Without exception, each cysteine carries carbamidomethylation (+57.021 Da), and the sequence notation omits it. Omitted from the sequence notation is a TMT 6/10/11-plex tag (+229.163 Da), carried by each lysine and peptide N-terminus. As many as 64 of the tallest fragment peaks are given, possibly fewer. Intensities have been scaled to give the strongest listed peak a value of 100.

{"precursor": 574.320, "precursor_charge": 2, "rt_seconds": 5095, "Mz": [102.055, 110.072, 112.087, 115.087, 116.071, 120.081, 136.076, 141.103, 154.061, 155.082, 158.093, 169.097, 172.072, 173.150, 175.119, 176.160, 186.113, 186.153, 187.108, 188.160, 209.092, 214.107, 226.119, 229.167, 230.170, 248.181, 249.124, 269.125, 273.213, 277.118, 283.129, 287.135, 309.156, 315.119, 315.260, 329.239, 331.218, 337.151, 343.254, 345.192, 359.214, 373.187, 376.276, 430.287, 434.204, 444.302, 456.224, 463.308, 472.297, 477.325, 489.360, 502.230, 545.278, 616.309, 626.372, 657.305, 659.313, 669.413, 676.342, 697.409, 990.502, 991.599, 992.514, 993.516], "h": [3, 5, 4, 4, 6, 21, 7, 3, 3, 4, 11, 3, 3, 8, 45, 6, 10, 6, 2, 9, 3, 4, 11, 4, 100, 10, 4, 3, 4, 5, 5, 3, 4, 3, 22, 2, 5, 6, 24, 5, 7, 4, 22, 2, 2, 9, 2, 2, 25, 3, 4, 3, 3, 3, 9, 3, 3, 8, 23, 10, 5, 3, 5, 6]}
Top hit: LEPGAFER
Est. probability: 0.98
Close rivals: nothing close
Bond coverage: 5 of 7
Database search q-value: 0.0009
Precursor neutral mass: 1146.625 Da
Residues the ladder does not order: P3-G4, F6-E7
Peaks accounted for: {"102.055": "immonium E", "112.087": "immonium R-NH3", "120.081": "immonium F", "158.093": "y1-NH3", "175.119": "y1", "226.119": "PGA internal", "230.170": "tag ion", "287.135": "y2-NH3", "315.260": "a1", "343.254": "b1", "373.187": "PGAF internal", "434.204": "y3-NH3", "444.302": "a2", "472.297": "b2", "502.230": "PGAFE internal", "626.372": "b4", "659.313": "y6-NH3", "669.413": "a5", "676.342": "y6", "697.409": "b5"}

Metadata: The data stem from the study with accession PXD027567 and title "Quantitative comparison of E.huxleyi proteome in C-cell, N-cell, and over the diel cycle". The sample was prepared from Emiliania huxleyi. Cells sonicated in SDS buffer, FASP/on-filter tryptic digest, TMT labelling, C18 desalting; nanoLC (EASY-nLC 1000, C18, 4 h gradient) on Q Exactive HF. Proteolysis was carried out with trypsin. Instrument used: Q Exactive HF. Fragmentation used: HCD.